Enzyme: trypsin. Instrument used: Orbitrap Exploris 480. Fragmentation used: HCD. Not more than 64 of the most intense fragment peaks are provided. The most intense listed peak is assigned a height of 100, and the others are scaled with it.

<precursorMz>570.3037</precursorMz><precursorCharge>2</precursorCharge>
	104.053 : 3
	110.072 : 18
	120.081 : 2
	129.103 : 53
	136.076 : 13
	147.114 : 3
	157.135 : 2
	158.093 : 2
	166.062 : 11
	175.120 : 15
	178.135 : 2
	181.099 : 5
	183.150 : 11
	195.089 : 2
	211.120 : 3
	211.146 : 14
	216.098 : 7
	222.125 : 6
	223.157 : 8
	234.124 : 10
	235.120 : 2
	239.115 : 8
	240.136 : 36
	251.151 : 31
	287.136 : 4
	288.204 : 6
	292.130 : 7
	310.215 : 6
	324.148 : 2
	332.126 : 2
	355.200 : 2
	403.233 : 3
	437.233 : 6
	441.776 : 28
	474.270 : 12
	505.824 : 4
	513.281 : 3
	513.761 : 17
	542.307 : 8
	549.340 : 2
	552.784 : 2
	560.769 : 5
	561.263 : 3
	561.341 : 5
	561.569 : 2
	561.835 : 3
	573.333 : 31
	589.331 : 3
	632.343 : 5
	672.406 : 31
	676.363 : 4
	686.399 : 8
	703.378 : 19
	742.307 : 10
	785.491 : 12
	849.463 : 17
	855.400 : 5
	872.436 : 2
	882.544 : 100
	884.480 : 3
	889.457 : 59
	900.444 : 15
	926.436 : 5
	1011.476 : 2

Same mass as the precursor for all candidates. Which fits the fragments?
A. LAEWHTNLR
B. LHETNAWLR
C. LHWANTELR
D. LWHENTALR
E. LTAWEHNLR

Candidate C: LHWANTELR. The counts of b and y ions that match are 3 for A, 5 for B, 8 for C, 5 for D and 3 for E.

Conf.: almost certain, 99%
Peak labels: Imm-H (110.072), y1-NH3 (158.093), y1 (175.120), a2 (223.157), b2 (251.151), int(ANT) (287.136), y2 (288.204), b3 (437.233), y8 2+ (513.761), y5 (632.343), y6 (703.378), y7-NH3 (872.436), y7 (889.457)
Another precursor seems to contribute: EKPLVVALDR (2+, m/z 570.35): b3 (355.200), y3 (403.233), y4 (474.270), y6 (672.406), y7 (785.491), y8 (882.544)